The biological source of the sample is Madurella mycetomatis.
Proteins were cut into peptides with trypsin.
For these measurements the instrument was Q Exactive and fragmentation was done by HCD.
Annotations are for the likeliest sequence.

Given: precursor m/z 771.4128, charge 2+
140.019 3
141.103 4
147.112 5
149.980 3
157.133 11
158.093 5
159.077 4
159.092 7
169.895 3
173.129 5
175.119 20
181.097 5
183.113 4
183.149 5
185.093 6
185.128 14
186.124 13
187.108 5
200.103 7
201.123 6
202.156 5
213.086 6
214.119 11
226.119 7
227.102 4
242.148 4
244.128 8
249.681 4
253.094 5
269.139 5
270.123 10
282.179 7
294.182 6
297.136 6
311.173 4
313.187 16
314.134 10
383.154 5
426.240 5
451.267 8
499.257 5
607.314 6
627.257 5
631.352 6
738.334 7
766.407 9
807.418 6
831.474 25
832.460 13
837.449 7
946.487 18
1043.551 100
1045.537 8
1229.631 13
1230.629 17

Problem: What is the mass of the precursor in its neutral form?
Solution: The m/z less the proton mass (1.00728), all multiplied by 2, is 1540.811 Da.

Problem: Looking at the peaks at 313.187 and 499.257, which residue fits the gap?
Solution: The difference is 186.070, which corresponds to tryptophan (W), residue mass 186.079.

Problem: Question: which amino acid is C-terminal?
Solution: Arginine, i.e. R.

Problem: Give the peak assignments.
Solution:
- 175.119: y(1)+
- 631.352: y(5)+
- 831.474: y(7)+
- 946.487: y(8)+
- 1043.551: y(9)+
- 1229.631: y(10)+
- 185.128: b(2)+
- 313.187: b(3)+
- 499.257: b(4)+
- 158.093: y(1)-NH3+
- 157.133: a(2)+
- 173.129: internal-TV-CO
- 183.113: internal-TV-H2O
- 185.093: internal-PD-CO
- 200.103: internal-AQ
- 201.123: internal-TV
- 213.086: internal-PD
- 314.134: internal-PDT
- 159.092: immonium W
- 1230.629: y(10)+ isotope

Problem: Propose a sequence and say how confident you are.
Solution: LAQWPDTVQNTLR
Confidence: highly likely, 90%

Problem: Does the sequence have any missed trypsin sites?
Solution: Zero missed sites.